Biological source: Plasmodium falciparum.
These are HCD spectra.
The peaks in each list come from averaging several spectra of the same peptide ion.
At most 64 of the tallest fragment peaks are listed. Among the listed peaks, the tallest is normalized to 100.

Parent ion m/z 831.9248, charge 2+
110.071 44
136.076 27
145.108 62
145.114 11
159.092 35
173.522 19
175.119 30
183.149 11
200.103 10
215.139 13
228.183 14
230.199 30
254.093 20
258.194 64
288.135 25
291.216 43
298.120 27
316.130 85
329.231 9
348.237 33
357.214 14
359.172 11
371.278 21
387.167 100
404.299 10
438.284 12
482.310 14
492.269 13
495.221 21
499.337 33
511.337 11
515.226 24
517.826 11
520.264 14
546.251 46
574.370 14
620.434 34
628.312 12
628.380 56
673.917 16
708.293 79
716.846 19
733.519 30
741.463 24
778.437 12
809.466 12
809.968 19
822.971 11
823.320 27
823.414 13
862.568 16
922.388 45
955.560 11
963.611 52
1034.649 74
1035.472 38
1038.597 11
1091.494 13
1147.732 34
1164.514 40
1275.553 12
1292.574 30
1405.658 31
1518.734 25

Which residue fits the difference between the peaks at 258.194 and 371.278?
A difference of 113.084 is observed; it matches leucine or isoleucine (L/I), residue mass 113.084.

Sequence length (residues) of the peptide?
12 amino acid residues.

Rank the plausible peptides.
(+144.10)-LLQEIVDQC(+57.02)MNR (confident, 99%)

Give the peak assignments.
145.108: whole tag
175.119: y1
230.199: a1
258.194: b1
371.278: b2
482.310: b3-NH3
499.337: b3
628.380: b4
708.293: y5
741.463: b5
823.320: y6
823.414: prec-NH3^2+
922.388: y7
955.560: b7
1035.472: y8
1164.514: y9
1275.553: y10-NH3
1292.574: y10
1405.658: y11

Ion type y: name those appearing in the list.
y1, y5, y6, y7, y8, y9, y10 and y11.

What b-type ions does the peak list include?
b1, b2, b3, b4, b5 and b7.

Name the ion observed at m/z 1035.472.
The identity of the m/z 1035.472 peak is y8: the last 8 residues (IVDQCMNR), charge 1+.